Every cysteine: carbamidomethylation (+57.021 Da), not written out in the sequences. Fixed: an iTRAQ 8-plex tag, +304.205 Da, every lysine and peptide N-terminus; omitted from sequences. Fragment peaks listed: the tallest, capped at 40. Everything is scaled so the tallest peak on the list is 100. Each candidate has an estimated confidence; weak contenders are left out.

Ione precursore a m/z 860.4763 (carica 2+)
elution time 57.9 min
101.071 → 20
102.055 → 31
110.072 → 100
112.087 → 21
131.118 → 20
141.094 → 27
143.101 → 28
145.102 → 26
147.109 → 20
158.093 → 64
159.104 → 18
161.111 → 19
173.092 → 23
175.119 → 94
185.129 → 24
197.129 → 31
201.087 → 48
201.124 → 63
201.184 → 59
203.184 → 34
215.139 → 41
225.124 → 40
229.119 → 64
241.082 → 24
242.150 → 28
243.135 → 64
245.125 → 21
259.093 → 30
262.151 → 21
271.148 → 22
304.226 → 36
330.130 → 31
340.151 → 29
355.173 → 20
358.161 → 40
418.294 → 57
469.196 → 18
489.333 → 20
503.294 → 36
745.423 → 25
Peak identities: y1 +R = 175.119, y2 +S = 262.151, y4 +LQ = 503.294, y6 +LE = 745.423, b1 +L = 418.294, b2 +A = 489.333, y1-NH3 = 158.093, y2-NH3 = 245.125, int. AEE = 330.130, int. ELD-H2O = 340.151, int. ELD = 358.161, immonium Q = 101.071, immonium E = 102.055, immonium R-NH3 = 112.087
Proposed peptide: LAEELDLELQSR
Chance of being right: 99%
Modifications: only the fixed ones
Error: +1.3 ppm
Matched intensity: 36%
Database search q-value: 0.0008
Protein: non-specific serine/threonine protein kinase (Cdc42bpg, D3Z837)
Precursor neutral mass: 1718.938 Da
Residues whose order the peaks leave open: E3-D6, L7-E8, L9-Q10

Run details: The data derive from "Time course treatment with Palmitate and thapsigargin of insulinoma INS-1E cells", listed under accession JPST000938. Material from Rattus rattus was analysed. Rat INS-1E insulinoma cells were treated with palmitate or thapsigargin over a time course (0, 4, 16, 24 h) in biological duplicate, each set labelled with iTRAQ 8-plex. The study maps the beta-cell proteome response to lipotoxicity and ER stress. Recorded for this sample: material: INS-1E insulinoma cells; strain: INS-1E. Digested with trypsin. Fragmentation was carried out by HCD, with LTQ Orbitrap Velos as the instrument.